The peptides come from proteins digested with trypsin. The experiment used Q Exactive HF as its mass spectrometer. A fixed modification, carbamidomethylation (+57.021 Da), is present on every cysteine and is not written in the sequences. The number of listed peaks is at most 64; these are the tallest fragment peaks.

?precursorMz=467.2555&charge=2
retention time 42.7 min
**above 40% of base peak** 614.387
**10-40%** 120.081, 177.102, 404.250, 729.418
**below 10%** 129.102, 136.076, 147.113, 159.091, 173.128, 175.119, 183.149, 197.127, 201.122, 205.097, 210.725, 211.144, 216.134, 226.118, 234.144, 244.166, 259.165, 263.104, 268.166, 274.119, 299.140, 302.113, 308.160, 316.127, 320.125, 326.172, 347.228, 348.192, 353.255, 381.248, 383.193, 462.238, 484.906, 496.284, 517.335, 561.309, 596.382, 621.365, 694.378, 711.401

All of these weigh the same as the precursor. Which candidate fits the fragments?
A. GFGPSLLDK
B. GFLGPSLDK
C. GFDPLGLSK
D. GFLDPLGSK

Option C. Looking at matched b and y ions, we get 3 for A, 3 for B, 9 for C and 5 for D.

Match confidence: high
Interpreted peaks:
* 147.113 = y1
* 234.144 = y2
* 347.228 = y3
* 404.250 = y4
* 517.335 = y5
* 614.387 = y6
* 729.418 = y7
* 205.097 = b2
* 320.125 = b3
* 129.102 = y1-H2O
* 216.134 = y2-H2O
* 596.382 = y6-H2O
* 711.401 = y7-H2O
* 302.113 = b3-H2O
* 177.102 = a2
* 173.128 = internal LS-CO
* 183.149 = internal PL-CO
* 201.122 = internal LS
* 211.144 = internal PL
* 263.104 = internal FD
* 268.166 = internal PLG
* 326.172 = internal DPL
* 381.248 = internal PLGL
* 383.193 = internal DPLG
* 120.081 = imm. F